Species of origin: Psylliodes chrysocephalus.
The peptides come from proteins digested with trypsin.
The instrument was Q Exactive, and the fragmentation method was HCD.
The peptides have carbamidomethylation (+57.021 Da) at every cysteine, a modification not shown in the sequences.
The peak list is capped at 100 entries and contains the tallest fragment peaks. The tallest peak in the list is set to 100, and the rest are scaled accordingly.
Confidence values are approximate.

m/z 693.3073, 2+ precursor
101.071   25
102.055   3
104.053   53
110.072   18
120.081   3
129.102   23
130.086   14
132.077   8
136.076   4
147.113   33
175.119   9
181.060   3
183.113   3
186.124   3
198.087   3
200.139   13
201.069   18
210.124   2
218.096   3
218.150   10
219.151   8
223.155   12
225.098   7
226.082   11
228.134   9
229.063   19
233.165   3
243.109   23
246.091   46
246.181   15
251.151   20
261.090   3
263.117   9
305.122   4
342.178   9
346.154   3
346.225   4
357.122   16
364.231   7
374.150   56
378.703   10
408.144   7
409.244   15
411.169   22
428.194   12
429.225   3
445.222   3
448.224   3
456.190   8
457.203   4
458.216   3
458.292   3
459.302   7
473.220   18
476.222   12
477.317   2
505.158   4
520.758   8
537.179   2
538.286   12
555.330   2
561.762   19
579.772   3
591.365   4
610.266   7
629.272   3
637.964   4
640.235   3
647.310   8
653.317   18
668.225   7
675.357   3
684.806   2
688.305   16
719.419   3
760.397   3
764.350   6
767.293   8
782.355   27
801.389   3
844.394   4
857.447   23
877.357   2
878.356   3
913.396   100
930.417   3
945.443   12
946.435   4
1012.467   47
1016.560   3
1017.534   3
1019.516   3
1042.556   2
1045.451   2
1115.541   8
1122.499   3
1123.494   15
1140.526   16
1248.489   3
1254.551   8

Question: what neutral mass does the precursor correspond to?
1384.600 Da, which is the difference m/z − 1.00728 multiplied by 2.

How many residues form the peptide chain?
Length: 11 residues.

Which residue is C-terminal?
Lysine, i.e. K.

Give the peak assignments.
147.113: y1 +K | 246.181: y2 +V | 409.244: y3 +Y | 538.286: y4 +E | 653.317: y5 +D | 782.355: y6 +E | 913.396: y7 +M | 457.203: y7 2+ | 1012.467: y8 +V | 1140.526: y9 +Q | 1254.551: y10 +N | 246.091: b2 +MN | 374.150: b3 +Q | 473.220: b4 +V | 129.102: y1-H2O | 130.086: y1-NH3 | 764.350: y6-H2O | 1123.494: y9-NH3 | 561.762: y9-H2O 2+ | 229.063: b2-NH3 | 357.122: b3-NH3 | 456.190: b4-NH3 | 218.096: a2 | 346.154: a3 | 445.222: a4 | 200.139: internal QV-CO | 228.134: internal QV | 243.109: internal NQ | 261.090: internal ME | 342.178: internal NQV | 408.144: internal DEY | 505.158: internal MEDE | 101.071: immonium Q | 102.055: immonium E | 104.053: immonium M | 136.076: immonium Y

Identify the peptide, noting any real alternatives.
MNQVMEDEYVK
Confidence: 0.99
Next best: n/a

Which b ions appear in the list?
b2, b3 and b4.